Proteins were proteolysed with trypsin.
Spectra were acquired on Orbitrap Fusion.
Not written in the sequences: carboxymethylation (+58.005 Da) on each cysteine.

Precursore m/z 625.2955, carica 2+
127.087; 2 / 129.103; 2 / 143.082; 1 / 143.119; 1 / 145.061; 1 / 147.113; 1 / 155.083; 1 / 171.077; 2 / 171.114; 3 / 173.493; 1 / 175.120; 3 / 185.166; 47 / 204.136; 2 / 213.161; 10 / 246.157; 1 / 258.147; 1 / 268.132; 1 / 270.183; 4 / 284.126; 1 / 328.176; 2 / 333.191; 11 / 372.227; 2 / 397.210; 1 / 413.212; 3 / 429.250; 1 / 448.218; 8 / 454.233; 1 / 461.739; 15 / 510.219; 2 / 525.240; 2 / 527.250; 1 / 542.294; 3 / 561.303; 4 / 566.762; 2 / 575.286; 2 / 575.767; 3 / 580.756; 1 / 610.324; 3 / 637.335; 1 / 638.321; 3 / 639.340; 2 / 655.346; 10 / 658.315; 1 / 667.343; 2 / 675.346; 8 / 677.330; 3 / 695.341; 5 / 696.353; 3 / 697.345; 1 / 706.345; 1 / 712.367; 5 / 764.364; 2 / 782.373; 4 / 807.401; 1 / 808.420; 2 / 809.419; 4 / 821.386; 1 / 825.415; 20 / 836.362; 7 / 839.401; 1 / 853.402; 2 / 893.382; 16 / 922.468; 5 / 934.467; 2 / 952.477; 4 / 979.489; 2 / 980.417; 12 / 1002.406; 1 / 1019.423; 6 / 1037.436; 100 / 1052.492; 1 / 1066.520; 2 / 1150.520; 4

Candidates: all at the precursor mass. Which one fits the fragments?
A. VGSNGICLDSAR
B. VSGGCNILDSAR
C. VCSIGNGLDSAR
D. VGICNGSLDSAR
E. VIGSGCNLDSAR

Answer: E

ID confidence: confident
Labelled peaks:
| m/z | ion |
|---|---|
| 175.120 | y_1 |
| 246.157 | y_2 |
| 333.191 | y_3 |
| 448.218 | y_4 |
| 561.303 | y_5 |
| 675.346 | y_6 |
| 836.362 | y_7 |
| 893.382 | y_8 |
| 980.417 | y_9 |
| 1037.436 | y_10 |
| 1150.520 | y_11 |
| 575.767 | y_11 2+ |
| 213.161 | b_2 |
| 270.183 | b_3 |
| 658.315 | y_6-NH3 |
| 1019.423 | y_10-H2O |
| 510.219 | y_10-H2O 2+ |
| 566.762 | y_11-H2O 2+ |
| 185.166 | a_2 |
| 143.119 | internal-IG-CO |
| 145.061 | internal-GS |
| 171.114 | internal-IG |
| 258.147 | internal-IGS |